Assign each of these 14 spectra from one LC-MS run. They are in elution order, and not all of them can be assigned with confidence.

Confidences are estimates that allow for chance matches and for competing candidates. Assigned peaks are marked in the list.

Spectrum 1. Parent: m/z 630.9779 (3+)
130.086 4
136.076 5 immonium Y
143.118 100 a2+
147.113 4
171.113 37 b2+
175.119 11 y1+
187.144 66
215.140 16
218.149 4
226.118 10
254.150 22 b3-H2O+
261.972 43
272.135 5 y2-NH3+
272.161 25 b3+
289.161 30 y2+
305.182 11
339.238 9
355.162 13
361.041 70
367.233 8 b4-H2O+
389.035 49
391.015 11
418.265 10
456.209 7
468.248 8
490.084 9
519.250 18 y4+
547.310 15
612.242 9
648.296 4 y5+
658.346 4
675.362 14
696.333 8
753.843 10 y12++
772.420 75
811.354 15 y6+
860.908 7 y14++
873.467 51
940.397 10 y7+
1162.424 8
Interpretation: GITIATSH[+57.0215]IEYETENR
Posterior probability: 0.70

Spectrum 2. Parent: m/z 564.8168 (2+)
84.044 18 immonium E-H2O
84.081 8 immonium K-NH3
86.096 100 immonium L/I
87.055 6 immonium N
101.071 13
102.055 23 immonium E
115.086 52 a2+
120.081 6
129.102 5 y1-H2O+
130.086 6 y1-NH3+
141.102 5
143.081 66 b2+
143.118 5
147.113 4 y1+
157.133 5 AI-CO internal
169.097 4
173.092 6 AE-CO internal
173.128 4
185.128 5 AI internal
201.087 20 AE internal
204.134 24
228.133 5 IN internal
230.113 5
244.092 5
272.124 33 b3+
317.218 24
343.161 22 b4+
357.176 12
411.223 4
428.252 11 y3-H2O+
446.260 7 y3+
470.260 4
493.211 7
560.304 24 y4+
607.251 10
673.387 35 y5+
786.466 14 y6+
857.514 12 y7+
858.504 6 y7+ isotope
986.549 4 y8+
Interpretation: AAEAIINE[+57.0215]LK
Posterior probability: 0.40
Competing matches: AAEAIINELK[+57.0215] [0.05]
The doubt is over which residue is modified.

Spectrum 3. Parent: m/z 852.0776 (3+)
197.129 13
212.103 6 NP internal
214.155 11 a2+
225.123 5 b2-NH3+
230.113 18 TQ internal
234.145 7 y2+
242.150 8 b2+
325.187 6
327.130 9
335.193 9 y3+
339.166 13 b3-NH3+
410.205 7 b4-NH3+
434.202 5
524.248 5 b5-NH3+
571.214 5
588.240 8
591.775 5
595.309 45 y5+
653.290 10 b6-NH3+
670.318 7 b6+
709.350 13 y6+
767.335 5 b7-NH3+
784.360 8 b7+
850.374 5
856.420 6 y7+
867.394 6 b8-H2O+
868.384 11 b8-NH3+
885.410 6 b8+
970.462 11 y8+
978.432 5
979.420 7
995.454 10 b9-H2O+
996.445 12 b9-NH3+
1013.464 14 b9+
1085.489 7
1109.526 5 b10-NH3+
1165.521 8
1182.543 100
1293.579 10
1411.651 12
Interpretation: QLNANENTQITQPENFNPYTSK with an M+3 precursor
Posterior probability: 0.99
PTMs: none
Monoisotopic mass: 2550.1987 Da
Intensity explained: 55%
Bond coverage: 11 of 21

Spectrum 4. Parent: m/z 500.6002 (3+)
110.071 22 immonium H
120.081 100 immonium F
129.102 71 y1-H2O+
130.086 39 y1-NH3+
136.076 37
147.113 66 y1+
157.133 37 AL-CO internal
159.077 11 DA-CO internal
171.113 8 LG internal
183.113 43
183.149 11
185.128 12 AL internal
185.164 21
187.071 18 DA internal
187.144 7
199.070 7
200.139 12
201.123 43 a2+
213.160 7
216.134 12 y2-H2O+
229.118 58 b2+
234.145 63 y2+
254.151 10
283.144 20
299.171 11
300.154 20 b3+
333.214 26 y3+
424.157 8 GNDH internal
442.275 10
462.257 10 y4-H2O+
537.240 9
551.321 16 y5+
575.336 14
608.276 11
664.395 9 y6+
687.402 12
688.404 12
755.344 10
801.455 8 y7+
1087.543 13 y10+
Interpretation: LDALGNDHIAFVSK
Posterior probability: 0.99
PTMs: none
Monoisotopic mass: 1498.7780 Da
Intensity explained: 72%
Bond coverage: 9 of 13
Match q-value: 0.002
Organism: Helicobacter pylori

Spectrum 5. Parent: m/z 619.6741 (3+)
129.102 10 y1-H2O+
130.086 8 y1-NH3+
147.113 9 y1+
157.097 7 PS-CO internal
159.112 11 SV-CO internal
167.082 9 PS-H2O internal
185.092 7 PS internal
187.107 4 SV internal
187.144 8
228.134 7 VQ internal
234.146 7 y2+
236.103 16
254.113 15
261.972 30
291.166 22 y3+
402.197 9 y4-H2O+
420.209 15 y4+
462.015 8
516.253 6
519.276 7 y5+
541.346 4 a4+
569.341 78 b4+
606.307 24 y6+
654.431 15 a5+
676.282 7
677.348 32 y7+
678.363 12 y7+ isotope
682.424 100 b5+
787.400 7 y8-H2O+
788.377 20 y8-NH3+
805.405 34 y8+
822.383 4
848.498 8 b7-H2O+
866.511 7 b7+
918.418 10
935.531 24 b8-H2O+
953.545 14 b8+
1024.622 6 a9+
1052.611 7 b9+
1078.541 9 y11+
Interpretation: [+57.0215]-RIIEIPSSVQASVEGSK
Posterior probability: 0.60
Competing matches: RIIE[+57.0215]IPSSVQASVEGSK [0.10]
The doubt is over which residue is modified.

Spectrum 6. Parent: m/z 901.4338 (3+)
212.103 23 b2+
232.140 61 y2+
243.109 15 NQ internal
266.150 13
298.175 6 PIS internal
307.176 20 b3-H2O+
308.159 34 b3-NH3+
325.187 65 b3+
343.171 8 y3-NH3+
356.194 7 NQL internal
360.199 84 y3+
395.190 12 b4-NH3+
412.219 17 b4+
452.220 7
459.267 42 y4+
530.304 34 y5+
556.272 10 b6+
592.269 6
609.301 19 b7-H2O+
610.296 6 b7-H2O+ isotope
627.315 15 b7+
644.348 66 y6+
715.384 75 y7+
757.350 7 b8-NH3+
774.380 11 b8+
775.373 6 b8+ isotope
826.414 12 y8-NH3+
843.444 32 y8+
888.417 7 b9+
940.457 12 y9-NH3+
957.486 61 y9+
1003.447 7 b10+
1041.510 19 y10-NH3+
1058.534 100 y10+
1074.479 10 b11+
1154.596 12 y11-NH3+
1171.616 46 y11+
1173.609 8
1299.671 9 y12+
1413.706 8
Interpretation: NPISGSAFNN[+0.9840]ATNNQLTNQANAVQGR
Posterior probability: 0.75
Competing matches: NPISGSAFN[+0.9840]NATNNQLTNQANAVQGR [0.20]
The doubt is over which residue is modified.
Organism: Helicobacter pylori

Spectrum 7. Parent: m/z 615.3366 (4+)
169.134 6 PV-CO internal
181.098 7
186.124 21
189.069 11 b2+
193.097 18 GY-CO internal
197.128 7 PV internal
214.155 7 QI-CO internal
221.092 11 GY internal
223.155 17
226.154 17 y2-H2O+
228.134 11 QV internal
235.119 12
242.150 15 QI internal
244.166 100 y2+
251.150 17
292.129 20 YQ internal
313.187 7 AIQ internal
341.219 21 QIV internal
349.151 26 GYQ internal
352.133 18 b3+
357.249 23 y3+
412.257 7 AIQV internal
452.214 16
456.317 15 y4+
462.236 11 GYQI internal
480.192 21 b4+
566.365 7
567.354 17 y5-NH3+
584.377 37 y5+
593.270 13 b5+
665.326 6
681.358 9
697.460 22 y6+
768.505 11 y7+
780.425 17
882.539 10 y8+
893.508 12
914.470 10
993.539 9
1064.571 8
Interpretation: MGYQIVTKPVM[+57.0215]GDVNAIQVLPK
Posterior probability: 0.40
Competing matches: MGYQIVTKPVMGD[+57.0215]VNAIQVLPK [0.15]; MGYQIVTK[+57.0215]PVMGDVNAIQVLPK [0.15]
The doubt is over which residue is modified.

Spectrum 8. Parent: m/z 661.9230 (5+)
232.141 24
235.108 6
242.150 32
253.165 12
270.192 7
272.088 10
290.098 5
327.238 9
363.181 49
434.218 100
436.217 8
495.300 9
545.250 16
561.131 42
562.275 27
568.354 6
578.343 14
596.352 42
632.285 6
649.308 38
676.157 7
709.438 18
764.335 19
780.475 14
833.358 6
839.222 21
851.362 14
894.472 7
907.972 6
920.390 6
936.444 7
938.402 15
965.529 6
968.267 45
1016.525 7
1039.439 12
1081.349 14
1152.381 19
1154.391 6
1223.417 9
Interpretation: no peptide assigned

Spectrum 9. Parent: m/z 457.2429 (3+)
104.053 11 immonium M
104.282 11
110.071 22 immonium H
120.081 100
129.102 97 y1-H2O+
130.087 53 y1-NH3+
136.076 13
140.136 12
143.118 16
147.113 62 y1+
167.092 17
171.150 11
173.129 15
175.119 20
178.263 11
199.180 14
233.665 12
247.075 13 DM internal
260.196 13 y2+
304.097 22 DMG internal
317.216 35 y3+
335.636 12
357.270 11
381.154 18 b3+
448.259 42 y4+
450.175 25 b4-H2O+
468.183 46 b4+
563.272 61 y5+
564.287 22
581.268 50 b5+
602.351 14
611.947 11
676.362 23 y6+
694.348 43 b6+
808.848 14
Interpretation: [+57.0215]-ADHSILLDMGIK
Posterior probability: 0.60
Competing matches: ADH[+57.0215]SILLDMGIK [0.10]
The doubt is over which residue is modified.

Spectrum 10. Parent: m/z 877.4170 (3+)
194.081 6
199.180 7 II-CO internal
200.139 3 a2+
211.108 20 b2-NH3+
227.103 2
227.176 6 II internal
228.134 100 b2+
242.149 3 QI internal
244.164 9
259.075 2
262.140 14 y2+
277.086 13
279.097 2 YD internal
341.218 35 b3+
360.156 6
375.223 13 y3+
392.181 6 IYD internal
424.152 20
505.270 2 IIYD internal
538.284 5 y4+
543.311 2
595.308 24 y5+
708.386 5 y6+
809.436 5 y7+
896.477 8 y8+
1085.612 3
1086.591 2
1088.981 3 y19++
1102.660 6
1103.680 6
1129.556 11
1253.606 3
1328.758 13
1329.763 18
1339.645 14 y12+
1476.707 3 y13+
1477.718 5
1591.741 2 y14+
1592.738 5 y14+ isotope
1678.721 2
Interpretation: VQIIYDYGSN[+0.9840]HSNNQSTIGYLDK
Posterior probability: 0.55
Competing matches: VQIIYDYGSNHSN[+0.9840]NQSTIGYLDK [0.15]; VQIIYDYGSNHSNN[+0.9840]QSTIGYLDK [0.15]; VQIIYDYGSNHSNNQ[+0.9840]STIGYLDK [0.05]
The doubt is over which residue is modified.
Organism: Helicobacter pylori

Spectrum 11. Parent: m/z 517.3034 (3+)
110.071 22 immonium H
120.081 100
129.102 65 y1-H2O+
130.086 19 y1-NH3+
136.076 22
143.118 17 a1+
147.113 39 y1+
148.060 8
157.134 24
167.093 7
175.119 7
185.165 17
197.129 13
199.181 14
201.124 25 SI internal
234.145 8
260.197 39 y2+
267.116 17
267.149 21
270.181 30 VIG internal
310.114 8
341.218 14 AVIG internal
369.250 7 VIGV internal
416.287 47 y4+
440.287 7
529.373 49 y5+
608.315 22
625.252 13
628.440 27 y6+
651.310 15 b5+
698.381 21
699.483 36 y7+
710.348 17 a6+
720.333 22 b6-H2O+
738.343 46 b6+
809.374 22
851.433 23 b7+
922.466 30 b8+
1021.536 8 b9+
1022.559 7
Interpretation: [+57.0215]-ILDHDSIAVIGVIK
Posterior probability: 0.40
Competing matches: ILDH[+57.0215]DSIAVIGVIK [0.25]; ILDHD[+57.0215]SIAVIGVIK [0.05]; ILD[+57.0215]HDSIAVIGVIK [0.05]
The doubt is over which residue is modified.

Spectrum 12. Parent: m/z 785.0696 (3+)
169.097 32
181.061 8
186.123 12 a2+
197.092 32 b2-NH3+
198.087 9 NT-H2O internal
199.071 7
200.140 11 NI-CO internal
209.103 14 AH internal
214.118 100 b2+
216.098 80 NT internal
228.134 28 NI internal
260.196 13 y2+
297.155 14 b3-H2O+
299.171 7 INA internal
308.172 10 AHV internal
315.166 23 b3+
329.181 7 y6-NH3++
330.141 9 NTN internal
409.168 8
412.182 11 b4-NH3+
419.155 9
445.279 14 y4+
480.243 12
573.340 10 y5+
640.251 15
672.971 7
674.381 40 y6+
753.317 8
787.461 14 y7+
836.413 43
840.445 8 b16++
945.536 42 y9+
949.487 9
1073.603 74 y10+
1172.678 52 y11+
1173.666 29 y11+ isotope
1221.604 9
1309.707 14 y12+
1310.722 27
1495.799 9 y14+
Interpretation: VNTNINAMN[+0.9840]AHVQSALTQNALK
Posterior probability: 0.50
Competing matches: VNTN[+0.9840]INAMNAHVQSALTQNALK [0.25]; VNTNIN[+0.9840]AMNAHVQSALTQNALK [0.20]
The doubt is over which residue is modified.
Organism: Helicobacter pylori

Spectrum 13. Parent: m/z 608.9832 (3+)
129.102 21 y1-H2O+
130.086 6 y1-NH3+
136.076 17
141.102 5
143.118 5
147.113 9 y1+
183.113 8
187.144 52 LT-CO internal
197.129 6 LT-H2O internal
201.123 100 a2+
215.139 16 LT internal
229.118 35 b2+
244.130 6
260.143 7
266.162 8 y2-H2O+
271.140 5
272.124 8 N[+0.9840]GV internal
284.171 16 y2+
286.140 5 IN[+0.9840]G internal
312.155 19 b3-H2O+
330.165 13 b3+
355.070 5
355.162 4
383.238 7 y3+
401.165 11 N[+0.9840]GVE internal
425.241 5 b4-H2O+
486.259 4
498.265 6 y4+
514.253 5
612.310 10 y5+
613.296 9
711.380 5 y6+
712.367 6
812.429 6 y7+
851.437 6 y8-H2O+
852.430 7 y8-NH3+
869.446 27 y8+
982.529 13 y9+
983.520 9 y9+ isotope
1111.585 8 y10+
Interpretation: DLTIN[+0.9840]GVEIGTVNDVHK
Posterior probability: 0.98
PTMs: deamidation on N5
Monoisotopic mass: 1823.9265 Da
Intensity explained: 83%
Bond coverage: 12 of 16

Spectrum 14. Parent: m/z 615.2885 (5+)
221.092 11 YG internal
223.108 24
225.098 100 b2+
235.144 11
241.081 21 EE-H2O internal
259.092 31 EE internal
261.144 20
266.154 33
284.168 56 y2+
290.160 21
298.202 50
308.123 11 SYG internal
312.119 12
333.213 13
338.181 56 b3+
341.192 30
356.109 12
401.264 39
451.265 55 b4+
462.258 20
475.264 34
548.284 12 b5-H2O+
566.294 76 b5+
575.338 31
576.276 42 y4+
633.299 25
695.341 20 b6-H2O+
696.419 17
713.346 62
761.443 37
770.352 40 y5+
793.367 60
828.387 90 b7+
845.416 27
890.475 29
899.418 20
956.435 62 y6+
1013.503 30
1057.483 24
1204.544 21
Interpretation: HSLLDFDKPVSYGAQAEEEWH[+57.0215]YEHK
Posterior probability: 0.15
Competing matches: HSLLDFDKPVSYGAQAEEEWHYEH[+57.0215]K [0.10]
The doubt is over which residue is modified.

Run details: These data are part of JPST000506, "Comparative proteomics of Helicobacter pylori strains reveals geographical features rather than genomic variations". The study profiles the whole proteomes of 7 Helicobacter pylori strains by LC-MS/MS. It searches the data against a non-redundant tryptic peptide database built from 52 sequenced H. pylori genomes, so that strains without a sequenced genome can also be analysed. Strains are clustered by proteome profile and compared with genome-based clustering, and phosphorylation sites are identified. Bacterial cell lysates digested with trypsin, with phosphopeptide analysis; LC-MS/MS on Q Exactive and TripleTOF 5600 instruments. Sample details: organism: Helicobacter pylori. Peptides were produced with trypsin as the protease.